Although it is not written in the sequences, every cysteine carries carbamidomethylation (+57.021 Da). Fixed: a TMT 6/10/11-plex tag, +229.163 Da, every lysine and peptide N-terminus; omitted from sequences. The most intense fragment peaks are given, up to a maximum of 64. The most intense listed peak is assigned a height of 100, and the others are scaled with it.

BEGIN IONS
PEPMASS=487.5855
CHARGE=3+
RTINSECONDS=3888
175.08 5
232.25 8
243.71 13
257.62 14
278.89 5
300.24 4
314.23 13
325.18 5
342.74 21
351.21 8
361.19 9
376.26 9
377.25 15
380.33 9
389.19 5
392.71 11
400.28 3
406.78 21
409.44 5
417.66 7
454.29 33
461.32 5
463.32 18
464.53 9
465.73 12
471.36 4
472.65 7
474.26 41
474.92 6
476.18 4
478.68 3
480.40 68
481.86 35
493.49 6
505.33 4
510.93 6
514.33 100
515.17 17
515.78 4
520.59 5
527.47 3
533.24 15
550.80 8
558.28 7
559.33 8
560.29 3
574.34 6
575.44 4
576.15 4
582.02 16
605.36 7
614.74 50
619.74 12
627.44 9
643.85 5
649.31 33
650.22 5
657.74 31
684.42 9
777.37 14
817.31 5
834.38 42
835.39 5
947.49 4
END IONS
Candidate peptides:
- FHLGQCQWR: 99%
Elemental formula: C63[13C]4H98N19[15N]O15S | Theoretical neutral mass: 1459.7346 Da | Share of listed intensity explained: 50% | Cleavages seen: 7 of 8 | Protein's organism: Homo sapiens | Residues the ladder does not order: C6-Q7
Peak annotations: 514.33 is b2, 834.38 is y6, 474.26 is y7²⁺, 481.86 is precursor-H2O³⁺, 649.31 is y4, 342.74 is b4²⁺, 406.78 is b5²⁺, 515.17 is b2 isotope, 377.25 is b1, 257.62 is b2²⁺, 777.37 is y5, 314.23 is b3²⁺, 627.44 is b3, 361.19 is y2, 684.42 is b4, 550.80 is b7²⁺, 417.66 is y6²⁺, 389.19 is y5²⁺, 835.39 is y6 isotope, 643.85 is b8²⁺, 650.22 is y4 isotope, 175.08 is y1, 325.18 is y4²⁺, 471.36 is y3-H2O, 947.49 is y7

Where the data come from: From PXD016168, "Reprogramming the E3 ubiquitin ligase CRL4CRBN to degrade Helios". organism=Homo sapiens. The sample: run type: fraction series; strain: Jurkat; material: cells; health: T-cell acute lymphoblastic leukemia cell line; time: 4 hours; tmt channels: vehicle (DMSO) x3, ALV1 1 µM, ALV2 1 µM; fraction: 7. Cleaved with trypsin. Instrument: Orbitrap Fusion Lumos, CID. Fragment tolerance: 0.5 m/z.